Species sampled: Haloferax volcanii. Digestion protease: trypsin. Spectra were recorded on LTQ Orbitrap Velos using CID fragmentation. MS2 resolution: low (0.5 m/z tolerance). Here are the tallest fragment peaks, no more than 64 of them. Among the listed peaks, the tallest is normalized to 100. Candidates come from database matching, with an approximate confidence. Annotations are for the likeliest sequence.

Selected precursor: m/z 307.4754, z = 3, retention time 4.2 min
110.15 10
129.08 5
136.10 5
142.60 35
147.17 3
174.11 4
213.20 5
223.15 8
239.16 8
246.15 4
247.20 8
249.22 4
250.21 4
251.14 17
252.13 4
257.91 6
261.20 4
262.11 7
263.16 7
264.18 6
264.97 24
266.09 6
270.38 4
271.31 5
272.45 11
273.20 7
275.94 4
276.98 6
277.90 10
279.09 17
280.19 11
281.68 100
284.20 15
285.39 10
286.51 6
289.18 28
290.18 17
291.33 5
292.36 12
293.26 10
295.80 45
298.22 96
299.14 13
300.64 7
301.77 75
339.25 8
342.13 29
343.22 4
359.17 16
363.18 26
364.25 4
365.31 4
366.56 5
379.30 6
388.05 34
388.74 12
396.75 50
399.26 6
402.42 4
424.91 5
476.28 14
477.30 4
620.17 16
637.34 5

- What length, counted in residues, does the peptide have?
  Residue count: 7.

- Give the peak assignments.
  [(147.17, "y1"), (284.20, "y2"), (142.60, "y2^2"), (399.26, "y3"), (281.68, "y4^2"), (339.25, "y5^2"), (396.75, "y6^2"), (264.97, "y6^3"), (359.17, "b3"), (637.34, "b5"), (388.05, "b6^2"), (342.13, "b3-17"), (301.77, "prec-18^3"), (110.15, "immonium H"), (136.10, "immonium Y")]

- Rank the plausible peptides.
  - KDDYDHK [99%]

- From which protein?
  Cytochrome bc complex cytochrome b subunit (FQA18_17555, A0A558G1D6), residues 6 to 12.

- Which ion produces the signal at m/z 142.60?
  The ion y2^2 gives the peak at m/z 142.60; it corresponds to the last 2 residues (HK), charge 2+.